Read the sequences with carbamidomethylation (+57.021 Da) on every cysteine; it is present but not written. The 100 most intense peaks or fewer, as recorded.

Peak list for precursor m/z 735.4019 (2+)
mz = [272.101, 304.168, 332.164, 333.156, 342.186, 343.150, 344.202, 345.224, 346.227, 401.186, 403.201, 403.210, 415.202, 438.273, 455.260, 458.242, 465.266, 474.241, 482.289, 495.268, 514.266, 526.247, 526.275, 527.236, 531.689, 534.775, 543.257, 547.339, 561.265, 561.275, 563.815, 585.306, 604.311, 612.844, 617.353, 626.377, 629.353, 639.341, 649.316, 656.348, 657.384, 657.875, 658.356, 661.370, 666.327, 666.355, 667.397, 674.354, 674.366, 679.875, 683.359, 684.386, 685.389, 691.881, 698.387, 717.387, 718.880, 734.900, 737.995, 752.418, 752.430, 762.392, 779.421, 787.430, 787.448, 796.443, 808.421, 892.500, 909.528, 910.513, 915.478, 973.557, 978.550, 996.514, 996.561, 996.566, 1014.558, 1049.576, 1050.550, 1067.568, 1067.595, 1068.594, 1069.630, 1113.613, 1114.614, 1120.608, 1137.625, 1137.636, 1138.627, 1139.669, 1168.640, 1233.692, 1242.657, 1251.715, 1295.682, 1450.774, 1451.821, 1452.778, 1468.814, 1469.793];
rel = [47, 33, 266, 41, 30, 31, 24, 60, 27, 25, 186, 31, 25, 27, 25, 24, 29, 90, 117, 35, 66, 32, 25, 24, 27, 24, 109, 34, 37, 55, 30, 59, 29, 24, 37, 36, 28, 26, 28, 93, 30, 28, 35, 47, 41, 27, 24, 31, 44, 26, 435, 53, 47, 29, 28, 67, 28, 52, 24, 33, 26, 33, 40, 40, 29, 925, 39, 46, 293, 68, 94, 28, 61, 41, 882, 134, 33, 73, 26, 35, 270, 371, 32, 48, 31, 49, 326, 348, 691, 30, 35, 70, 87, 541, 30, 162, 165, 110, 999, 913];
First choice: SMIAASILNSHGIR (0.99)
Calculated monoisotopic mass: 1468.7820 Da
Share of listed intensity explained: 58%
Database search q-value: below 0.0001
Observed mass: 1468.789 Da
Order not fixed by the main ion series: N9-S10, G12-I13
Fragment assignments: 304.168: a3 | 332.164: b3 | 345.224: y3 | 346.227: y3 13C | 403.201: b4 | 455.260: y8++ | 474.241: b5 | 482.289: y4 | 543.257: b6-H2O | 561.265: b6 | 617.353: y12-H2O++ | 639.341: b13-H2O++ | 656.348: b7-H2O | 666.327: y6-NH3 | 674.354: b7 | 683.359: y6 | 691.881: y13++ | 779.421: y7-NH3 | 787.430: b8 | 796.443: y7 | 892.500: y8-NH3 | 909.528: y8 | 978.550: y9-H2O | 996.561: y9 | 1049.576: y10-H2O | 1067.595: y10 | 1120.608: y11-H2O | 1138.627: y11 | 1233.692: y12-H2O | 1251.715: y12 | 1295.682: b13 | 1469.793: parent

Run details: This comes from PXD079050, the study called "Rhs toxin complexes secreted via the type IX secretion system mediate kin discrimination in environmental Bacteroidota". Sample origin: Chryseobacterium nematophagum. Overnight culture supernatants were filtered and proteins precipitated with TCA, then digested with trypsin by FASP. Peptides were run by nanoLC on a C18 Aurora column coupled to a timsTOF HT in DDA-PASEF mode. Experimental condition: material: culture supernatant (secreted proteins); genotype: wild type; time: overnight culture; extract: TCA precipitation. Digested with trypsin. The instrument used was timsTOF HT.